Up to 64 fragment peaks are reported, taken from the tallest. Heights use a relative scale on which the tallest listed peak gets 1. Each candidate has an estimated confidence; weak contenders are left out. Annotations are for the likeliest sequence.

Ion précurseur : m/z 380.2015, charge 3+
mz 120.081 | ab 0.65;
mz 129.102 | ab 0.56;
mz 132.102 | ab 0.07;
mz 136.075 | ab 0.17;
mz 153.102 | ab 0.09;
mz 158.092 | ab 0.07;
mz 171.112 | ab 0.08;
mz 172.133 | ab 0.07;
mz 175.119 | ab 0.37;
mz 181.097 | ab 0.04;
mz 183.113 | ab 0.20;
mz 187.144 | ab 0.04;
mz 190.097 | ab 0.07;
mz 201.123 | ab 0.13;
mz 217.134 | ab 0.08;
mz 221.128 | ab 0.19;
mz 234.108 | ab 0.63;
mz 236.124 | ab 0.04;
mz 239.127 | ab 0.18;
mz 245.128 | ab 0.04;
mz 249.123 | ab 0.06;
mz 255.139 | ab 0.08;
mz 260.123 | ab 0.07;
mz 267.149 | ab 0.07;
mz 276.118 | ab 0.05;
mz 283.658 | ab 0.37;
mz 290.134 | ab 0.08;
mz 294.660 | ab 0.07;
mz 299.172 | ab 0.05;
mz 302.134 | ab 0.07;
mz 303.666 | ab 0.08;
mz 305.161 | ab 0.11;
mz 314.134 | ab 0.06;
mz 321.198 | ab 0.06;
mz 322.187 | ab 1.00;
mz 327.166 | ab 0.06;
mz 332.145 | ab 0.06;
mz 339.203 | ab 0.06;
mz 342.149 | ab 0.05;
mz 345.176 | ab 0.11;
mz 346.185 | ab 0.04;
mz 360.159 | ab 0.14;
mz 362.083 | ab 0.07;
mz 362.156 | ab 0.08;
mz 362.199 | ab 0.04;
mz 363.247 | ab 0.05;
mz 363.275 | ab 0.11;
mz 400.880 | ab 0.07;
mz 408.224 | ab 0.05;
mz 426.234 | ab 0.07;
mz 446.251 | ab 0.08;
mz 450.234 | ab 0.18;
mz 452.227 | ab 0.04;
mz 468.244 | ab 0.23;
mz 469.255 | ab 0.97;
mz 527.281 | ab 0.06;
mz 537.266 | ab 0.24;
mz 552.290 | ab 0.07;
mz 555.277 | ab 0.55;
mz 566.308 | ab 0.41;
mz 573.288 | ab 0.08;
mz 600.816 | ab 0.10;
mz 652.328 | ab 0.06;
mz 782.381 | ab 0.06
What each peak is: 175.119 (y1), 322.187 (y2), 469.255 (y3), 566.308 (y4), 283.658 (y4 2+), 782.381 (y6), 573.288 (b5), 158.092 (y1-NH3), 305.161 (y2-NH3), 452.227 (y3-NH3), 339.203 (b3-H2O), 468.244 (b4-H2O), 555.277 (b5-H2O), 652.328 (b6-H2O), 201.123 (a2), 217.134 (int PF-CO), 245.128 (int PF), 314.134 (int ESP), 327.166 (int KES-H2O), 345.176 (int KES), 120.081 (imm(F))
Candidates:
* EVKESPFFR (confidence 99%)
Modified residues: none
Chemical formula: C53H79N13O15
Explained intensity: 54%
Source protein: Beta-adrenergic receptor kinase 1 (GRK2, P25098)
Taxon: Homo sapiens

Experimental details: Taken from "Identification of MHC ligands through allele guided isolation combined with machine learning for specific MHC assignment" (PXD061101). The biological material was derived from Homo sapiens. The study tests how the acetonitrile concentration used to elute MHC class I ligands from C18 cartridges changes which ligands are recovered, including modified peptides and allele-specific ligands. Immunoprecipitated MHC eluates from one cell line lysate were split and eluted with 5%, 20%, 35%, 50% acetonitrile or a sequential mix. The data also support a new MHC class I ligand prediction algorithm. The sample: strain: LP-1; material: cell line MHC class I immunopeptides; extract: 50% acetonitrile C18 elution. Keep in mind that nobody digested this sample with a protease before measuring it. Precursors were fragmented using HCD; instrument: Q Exactive.